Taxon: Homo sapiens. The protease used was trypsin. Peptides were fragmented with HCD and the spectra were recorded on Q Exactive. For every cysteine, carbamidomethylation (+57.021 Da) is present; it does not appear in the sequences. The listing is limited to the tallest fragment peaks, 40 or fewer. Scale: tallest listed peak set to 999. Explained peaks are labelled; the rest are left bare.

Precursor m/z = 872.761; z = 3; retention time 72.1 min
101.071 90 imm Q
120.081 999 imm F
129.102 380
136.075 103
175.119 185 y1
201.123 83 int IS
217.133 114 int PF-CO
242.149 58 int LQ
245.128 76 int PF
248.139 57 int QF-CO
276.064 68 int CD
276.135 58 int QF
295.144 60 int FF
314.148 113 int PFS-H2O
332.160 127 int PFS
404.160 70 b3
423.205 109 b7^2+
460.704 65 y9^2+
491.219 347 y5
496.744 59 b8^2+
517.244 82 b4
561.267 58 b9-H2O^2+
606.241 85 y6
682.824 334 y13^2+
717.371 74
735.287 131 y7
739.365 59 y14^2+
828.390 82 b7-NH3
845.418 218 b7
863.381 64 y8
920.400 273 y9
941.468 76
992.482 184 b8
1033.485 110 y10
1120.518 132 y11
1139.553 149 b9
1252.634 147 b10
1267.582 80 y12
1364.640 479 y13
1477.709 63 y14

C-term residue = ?
R (arginine).

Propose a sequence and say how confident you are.
KCDISLQFFLPFSLGKEDGSGDR - 0.99

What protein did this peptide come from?
X-ray repair cross-complementing protein 5 (XRCC5, P13010), residues 156 to 178.

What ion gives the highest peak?
Peak at m/z 120.081, assigned imm F: the immonium ion of phenylalanine.